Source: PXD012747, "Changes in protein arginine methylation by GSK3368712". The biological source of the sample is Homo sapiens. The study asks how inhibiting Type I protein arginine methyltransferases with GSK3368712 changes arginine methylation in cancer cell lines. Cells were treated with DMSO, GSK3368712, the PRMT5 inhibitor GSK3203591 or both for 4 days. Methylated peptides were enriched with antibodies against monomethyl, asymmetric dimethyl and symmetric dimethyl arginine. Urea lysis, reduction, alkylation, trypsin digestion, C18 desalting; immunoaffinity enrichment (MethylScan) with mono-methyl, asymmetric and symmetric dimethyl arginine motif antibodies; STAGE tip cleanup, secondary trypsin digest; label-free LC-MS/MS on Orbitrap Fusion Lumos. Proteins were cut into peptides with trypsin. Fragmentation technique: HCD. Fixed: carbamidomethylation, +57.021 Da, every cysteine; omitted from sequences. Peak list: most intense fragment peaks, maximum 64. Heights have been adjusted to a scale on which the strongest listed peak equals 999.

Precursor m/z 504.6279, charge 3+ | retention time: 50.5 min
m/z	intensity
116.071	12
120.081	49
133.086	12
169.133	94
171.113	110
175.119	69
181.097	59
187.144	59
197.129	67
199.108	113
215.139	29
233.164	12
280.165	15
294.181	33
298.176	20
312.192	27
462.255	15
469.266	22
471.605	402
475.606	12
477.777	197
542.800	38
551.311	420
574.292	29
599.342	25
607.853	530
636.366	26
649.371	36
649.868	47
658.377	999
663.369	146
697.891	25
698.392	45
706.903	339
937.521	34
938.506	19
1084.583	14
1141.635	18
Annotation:
175.119 y1 +R
574.292 y5
477.777 y8^2 +PLR[Methyl]
551.311 y9^2 +F
607.853 y10^2 +I
658.377 y11^2 +T
706.903 y12^2 +P
471.605 y12^3
197.129 b2 +VP
298.176 b3 +T
937.521 y8-17
469.266 y8-17^2
1084.583 y9-17
542.800 y9-17^2
599.342 y10-17^2
649.371 y11-18^2
649.868 y11-17^2
697.891 y12-18^2
698.392 y12-17^2
280.165 b3-18
169.133 a2
171.113 int PT-28
181.097 int PT-18
187.144 int TI-28
199.108 int PT
215.139 int TI
294.181 int PTI-18
312.192 int PTI
120.081 imm F
Putative peptide: VPTIFPLR[Methyl]GVNER [99%]
Mods: methylation on R8
Elemental formula: C69H114N20O18
Calculated monoisotopic mass: 1510.8620 Da
Bond coverage: 7 of 12
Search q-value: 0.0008
From protein: THAP domain-containing protein 11 (THAP11, Q96EK4)
Residues: 76-88
Taxon: Homo sapiens
Order taken from the database: P6-R8, G9-E12